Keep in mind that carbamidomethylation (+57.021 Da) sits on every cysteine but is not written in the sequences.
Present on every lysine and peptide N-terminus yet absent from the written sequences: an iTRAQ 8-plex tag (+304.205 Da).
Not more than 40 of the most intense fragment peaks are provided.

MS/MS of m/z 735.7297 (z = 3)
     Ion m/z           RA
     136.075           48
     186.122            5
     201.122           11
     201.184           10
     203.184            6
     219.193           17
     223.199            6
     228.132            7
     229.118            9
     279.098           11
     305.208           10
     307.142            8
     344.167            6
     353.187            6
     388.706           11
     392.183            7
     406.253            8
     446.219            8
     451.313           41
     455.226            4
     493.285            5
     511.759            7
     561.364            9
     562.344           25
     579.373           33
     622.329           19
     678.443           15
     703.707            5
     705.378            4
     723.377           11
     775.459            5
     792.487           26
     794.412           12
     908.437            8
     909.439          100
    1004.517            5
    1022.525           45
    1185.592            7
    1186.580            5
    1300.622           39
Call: TSETADLYDLNVQK (0.99)
Molecular formula: C82[13C]14H157N23[15N]2O33; Monoisotopic mass: 2204.1786 Da; Precursor error: -5.1 ppm; Intensity explained: 83%; Cleavages seen: 13 of 13; Residues the ladder does not order: none
What each peak is: 909.44 is b6+ | 136.08 is Imm-Y | 1022.53 is b7+ | 451.31 is y1+ | 1300.62 is b9+ | 579.37 is y2+ | 792.49 is y4+ | 562.34 is y2-NH3+ | 622.33 is b3+ | 678.44 is y3+ | 794.41 is b5+ | 201.12 is internal DL-CO | 723.38 is b4+ | 279.10 is internal YD | 305.21 is intact tag | 561.36 is y2-H2O+ | 229.12 is internal DL | 406.25 is b1+ | 392.18 is internal DLY | 1185.59 is b8+ | 228.13 is internal LN | 775.46 is y4-NH3+ | 493.29 is b2+ | 1186.58 is b8+ isotope | 1004.52 is b7-H2O+ | 705.38 is b4-H2O+

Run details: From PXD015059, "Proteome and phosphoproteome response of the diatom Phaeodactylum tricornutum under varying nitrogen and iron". Organism of origin: Phaeodactylum tricornutum. Conditions of this sample: material: cells; fraction: fraction 2. The instrument used was LTQ Orbitrap Velos.